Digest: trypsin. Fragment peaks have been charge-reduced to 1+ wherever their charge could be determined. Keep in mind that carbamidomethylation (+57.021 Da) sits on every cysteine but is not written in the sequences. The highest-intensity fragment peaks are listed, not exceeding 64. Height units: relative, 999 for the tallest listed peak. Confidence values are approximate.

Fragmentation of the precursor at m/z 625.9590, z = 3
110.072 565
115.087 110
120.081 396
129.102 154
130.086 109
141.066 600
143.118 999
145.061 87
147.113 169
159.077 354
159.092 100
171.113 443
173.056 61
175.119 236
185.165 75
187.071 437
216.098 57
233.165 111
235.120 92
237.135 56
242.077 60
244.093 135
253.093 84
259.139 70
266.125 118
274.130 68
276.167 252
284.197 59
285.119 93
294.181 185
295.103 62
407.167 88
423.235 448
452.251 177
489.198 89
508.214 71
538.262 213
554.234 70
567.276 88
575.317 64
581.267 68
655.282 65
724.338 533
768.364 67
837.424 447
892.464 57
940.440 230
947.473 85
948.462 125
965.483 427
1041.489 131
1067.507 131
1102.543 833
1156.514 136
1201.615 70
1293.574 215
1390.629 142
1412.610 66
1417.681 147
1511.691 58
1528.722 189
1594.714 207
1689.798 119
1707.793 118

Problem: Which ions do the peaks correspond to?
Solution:
175.119 → y(1)+
276.167 → y(2)+
423.235 → y(3)+
538.262 → y(4)+
724.338 → y(5)+
837.424 → y(6)+
965.483 → y(7)+
1102.543 → y(8)+
1201.615 → y(9)+
1417.681 → y(11)+
1689.798 → y(14)+
187.071 → b(2)+
244.093 → b(3)+
259.139 → y(2)-NH3+
947.473 → y(7)-H2O+
948.462 → y(7)-NH3+
1528.722 → y(12)-NH3+
159.077 → a(2)+
216.098 → a(3)+
145.061 → int(GS)
173.056 → int(DG)
237.135 → int(VH)
266.125 → int(HQ)
110.072 → imm(H)
120.081 → imm(F)
159.092 → imm(W)

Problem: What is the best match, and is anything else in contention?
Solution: ADGSQDTVHQLWDFTR
ID confidence: firm
Next best: none

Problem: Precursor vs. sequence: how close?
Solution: With a calculated m/z of 625.9589, the error comes to +0.2 ppm.